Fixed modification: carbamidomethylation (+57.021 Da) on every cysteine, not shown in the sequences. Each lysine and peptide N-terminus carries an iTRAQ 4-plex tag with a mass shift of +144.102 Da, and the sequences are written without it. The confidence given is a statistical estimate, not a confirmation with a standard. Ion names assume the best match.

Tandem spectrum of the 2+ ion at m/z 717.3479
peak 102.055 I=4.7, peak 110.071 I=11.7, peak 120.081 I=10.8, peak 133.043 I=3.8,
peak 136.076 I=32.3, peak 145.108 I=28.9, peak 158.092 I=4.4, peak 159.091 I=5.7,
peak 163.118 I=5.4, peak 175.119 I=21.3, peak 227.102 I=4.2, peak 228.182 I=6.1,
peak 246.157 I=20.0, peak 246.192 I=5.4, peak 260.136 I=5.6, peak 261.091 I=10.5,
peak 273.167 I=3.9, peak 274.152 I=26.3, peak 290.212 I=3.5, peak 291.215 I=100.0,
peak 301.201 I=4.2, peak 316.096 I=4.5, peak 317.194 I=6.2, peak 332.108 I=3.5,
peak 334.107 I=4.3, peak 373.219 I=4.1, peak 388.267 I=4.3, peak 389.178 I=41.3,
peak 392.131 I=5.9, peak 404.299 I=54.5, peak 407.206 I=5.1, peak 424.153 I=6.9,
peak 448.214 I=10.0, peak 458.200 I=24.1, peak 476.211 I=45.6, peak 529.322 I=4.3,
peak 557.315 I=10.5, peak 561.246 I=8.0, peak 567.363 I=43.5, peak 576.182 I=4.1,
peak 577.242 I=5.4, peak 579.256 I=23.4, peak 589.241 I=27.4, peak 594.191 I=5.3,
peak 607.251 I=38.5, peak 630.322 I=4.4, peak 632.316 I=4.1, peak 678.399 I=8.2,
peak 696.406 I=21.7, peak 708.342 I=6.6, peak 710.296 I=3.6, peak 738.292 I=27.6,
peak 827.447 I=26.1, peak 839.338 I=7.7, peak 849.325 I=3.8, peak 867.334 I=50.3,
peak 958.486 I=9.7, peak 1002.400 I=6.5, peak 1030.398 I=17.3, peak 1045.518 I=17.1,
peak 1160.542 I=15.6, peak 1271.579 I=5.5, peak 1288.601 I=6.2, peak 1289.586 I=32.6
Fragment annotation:
mz,ion
291.215,y1 +K
404.299,y2 +L
567.363,y3 +Y
696.406,y4 +E
827.447,y5 +M
958.486,y6 +M
1045.518,y7 +S
1160.542,y8 +D
274.152,b1 +E
389.178,b2 +D
476.211,b3 +S
607.251,b4 +M
738.292,b5 +M
867.334,b6 +E
1030.398,b7 +Y
678.399,y4-H2O
458.200,b3-H2O
589.241,b4-H2O
849.325,b6-H2O
246.157,a1
448.214,a3
579.256,a4
710.296,a5
839.338,a6
1002.400,a7
708.342,precursor-H2O(2+)
261.091,internal ME
316.096,internal DSM-H2O
334.107,internal DSM
392.131,internal MME
424.153,internal MEY
102.055,Imm-E
136.076,Imm-Y
145.108,intact tag
Candidate: EDSMMEYLK
Est. probability: 99%
Modifications: only the fixed ones | Monoisotopic mass: 1432.6822 Da | Error: -0.6 ppm | Intensity explained: 79% | Backbone bonds with an ion: 8 of 8 | Protein: Radixin (Rdx, P26043) | Species: Mus musculus | Measured neutral mass: 1432.681 Da | Order taken from the database: none

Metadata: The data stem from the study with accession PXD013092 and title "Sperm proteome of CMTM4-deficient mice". Sample organism: Mus musculus. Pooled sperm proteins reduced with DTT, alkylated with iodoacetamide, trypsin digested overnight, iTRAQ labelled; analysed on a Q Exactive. Recorded for this sample: material: sperm; itraq mix: Cmtm4 knockout and wild type. Proteolysis was carried out with trypsin. Instrument for these spectra: Q Exactive.